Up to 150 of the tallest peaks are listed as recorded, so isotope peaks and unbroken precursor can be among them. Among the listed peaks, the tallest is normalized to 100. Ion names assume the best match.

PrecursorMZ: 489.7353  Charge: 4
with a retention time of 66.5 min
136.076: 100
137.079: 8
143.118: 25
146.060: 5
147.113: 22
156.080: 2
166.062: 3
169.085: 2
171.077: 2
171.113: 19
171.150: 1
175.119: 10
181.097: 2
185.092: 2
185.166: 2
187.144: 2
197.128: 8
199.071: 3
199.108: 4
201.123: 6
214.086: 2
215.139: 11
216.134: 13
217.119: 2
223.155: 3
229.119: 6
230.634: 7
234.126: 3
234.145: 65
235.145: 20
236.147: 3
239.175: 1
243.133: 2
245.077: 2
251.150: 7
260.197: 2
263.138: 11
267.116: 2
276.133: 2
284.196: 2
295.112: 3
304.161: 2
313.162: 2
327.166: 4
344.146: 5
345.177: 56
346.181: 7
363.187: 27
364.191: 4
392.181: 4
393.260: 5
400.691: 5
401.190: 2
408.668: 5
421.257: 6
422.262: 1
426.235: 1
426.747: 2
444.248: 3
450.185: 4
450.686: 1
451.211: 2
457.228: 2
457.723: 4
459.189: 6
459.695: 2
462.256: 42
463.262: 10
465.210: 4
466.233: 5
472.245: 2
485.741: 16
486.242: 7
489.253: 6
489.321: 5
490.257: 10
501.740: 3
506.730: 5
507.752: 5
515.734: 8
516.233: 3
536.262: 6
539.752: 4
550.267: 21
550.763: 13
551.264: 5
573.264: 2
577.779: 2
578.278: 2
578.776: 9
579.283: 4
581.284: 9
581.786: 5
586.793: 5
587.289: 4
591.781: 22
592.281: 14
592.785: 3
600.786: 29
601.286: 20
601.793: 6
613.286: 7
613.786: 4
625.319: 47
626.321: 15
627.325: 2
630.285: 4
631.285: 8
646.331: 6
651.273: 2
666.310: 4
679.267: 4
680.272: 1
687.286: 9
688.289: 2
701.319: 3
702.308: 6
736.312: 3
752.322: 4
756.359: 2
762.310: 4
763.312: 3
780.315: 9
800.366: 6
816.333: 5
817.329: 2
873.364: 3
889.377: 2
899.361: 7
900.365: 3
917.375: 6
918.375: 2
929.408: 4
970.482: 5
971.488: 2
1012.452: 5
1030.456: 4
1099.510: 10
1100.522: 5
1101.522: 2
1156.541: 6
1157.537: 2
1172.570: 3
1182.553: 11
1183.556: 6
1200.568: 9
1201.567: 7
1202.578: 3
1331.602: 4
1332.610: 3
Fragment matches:
mz,ion
147.113,y1 +K
234.145,y2 +S
363.187,y3 +E
462.256,y4 +V
625.319,y5 +Y
313.162,y5^2
756.359,y6 +M
171.113,b2 +AV
284.196,b3 +I
421.257,b4 +H
970.482,b8
485.741,b8^2
1099.510,b9 +E
550.267,b9^2
1200.568,b10 +T
600.786,b10^2
1331.602,b11 +M
666.310,b11^2
216.134,y2-H2O
217.119,y2-NH3
345.177,y3-H2O
444.248,y4-H2O
304.161,y5-H2O^2
1182.553,b10-H2O
591.781,b10-H2O^2
143.118,a2
393.260,a4
1172.570,a10
201.123,int. VE-CO
223.155,int. IH-CO
229.119,int. VE
235.145,int. YV-CO
245.077,int. DE
251.150,int. IH
263.138,int. YV
267.116,int. MY-CO
295.112,int. MY
392.181,int. YVE
457.228,int. HYR
136.076,imm. Y
137.079,imm. Y+i
236.147,int. YV-CO+i
346.181,y3-H2O+i
364.191,y3+i
422.262,b4+i
463.262,y4+i
486.242,b8^2+i
550.763,b9^2+i
551.264,b9^2+2i
592.281,b10-H2O^2+i
592.785,b10-H2O^2+2i
601.286,b10^2+i
601.793,b10^2+2i
626.321,y5+i
627.325,y5+2i
971.488,b8+i
1100.522,b9+i
1101.522,b9+2i
1183.556,b10-H2O+i
1201.567,b10+i
1202.578,b10+2i
1332.610,b11+i
Ranking:
  AVIHYRDDETMYVESK, almost certain, 99%
Elemental formula: C85H130N22O29S | Precursor error: +1.3 ppm | Explained intensity: 68% | Cleavages seen: 11 of 15 | Organism: Mus musculus | Order not fixed by the main ion series: A1-V2, Y5-D8

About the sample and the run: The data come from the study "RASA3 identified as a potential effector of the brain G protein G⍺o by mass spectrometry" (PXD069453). Sample species: Mus musculus. Conditions of this sample: material: whole brain lysate immunoprecipitate; treatment: anti-Gαo IP, GTPγS; dose: 100 µM nucleotide; extract: gel plug in-gel tryptic digest. The digestion used trypsin. Instrument: Q Exactive Plus; fragmentation: HCD.